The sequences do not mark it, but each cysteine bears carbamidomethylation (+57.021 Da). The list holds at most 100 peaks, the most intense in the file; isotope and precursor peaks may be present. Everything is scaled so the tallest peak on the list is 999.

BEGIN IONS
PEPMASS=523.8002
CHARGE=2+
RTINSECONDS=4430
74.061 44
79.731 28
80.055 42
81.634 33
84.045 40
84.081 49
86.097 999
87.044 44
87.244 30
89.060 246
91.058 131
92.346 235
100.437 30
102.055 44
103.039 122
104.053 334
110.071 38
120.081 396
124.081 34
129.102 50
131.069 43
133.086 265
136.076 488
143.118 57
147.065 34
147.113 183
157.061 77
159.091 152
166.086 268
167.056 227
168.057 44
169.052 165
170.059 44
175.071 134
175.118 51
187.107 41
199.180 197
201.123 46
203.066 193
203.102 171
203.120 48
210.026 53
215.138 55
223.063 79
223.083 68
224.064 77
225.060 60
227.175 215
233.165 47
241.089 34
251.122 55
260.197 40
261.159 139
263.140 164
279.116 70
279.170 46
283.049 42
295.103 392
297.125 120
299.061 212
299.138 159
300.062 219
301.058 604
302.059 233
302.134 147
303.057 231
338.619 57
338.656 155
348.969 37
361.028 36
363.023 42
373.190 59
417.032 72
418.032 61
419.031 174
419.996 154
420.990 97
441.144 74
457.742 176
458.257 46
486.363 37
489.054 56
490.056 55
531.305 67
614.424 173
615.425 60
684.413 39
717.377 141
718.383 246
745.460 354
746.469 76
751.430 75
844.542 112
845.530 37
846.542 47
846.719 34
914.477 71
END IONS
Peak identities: 84.045 (immonium Q-NH3) | 84.081 (immonium K-NH3) | 86.097 (immonium L/I) | 104.053 (immonium M) | 129.102 (y1-H2O) | 147.113 (y1) | 175.071 (a2) | 203.066 (b2) | 260.197 (y2) | 302.134 (b3) | 373.190 (internal MQL) | 486.363 (y4) | 614.424 (y5) | 615.425 (y5 13C) | 745.460 (y6) | 746.469 (y6 13C) | 844.542 (y7)
ID: SDVMQLLLK (80%) or another sequence or form (20%)
Precursor neutral mass: 1045.586 Da

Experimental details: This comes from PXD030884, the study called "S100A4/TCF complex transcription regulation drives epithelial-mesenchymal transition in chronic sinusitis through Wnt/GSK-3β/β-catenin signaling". Origin (species): Homo sapiens. Sample conditions: material: nasal mucosa tissue; clinical group: chronic rhinosinusitis. Digestion of the proteins employed trypsin. Spectra were recorded on Q Exactive HF using HCD fragmentation.